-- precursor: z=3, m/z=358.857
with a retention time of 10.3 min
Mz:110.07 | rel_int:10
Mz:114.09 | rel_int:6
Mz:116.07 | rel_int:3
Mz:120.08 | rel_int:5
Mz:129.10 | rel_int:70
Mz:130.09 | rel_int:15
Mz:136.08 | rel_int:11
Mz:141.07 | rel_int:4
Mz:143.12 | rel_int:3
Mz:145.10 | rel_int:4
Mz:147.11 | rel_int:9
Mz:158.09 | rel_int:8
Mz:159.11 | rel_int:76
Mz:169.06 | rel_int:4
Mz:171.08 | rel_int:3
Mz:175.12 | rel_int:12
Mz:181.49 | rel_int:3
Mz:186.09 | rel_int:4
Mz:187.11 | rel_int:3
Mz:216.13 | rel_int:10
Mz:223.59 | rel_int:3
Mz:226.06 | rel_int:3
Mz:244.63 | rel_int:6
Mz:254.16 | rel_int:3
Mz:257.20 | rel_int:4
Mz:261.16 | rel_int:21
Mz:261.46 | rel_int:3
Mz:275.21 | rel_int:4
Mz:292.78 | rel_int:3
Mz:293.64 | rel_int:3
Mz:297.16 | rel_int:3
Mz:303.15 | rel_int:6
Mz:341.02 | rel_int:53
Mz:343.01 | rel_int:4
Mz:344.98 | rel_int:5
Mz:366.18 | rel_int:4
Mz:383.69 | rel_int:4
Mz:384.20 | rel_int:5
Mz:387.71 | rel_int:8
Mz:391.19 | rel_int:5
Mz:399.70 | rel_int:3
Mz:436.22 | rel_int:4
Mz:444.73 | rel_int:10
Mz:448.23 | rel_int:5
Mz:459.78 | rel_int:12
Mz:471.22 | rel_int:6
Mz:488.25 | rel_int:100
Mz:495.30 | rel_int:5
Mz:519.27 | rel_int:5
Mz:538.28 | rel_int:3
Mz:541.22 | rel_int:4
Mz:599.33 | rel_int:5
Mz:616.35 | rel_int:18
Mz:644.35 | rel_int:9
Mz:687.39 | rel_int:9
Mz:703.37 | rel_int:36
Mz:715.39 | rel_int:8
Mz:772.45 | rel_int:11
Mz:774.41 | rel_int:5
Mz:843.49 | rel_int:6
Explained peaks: y1 +R = 175.12 | y3 +SE = 391.19 | y4 +P = 488.25 | y4++ = 244.63 | y5 +K = 616.35 | y6 +S = 703.37 | y7 +A = 774.41 | y7++ = 387.71 | y8++ +N = 444.73 | b2 +SV = 187.11 | y1-NH3 = 158.09 | y4-NH3 = 471.22 | y8-NH3++ = 436.22 | a2 = 159.11 | internal NA = 186.09 | internal SK = 216.13
What it could be:
- SVNASKPSER (confidence 99%)
Modifications: none
Elemental formula: C43H75N15O17
Intensity explained: 46%
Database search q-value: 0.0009
Protein match: Serine/threonine-protein kinase PLK1 (PLK1, P53350)
Taxon: Homo sapiens
Precursor neutral mass: 1073.549 Da
Residues whose order the peaks leave open: S1-V2, S8-E9

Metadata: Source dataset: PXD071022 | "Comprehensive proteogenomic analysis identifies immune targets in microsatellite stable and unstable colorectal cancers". In terms of species, the sample is from Homo sapiens. Sample conditions: material: primary tumor tissue (colon); clinical group: colorectal adenocarcinoma; extract: HLA class I peptides (W6/32 immunoprecipitation). Digestion enzyme: none used. The instrument was Orbitrap Ascend.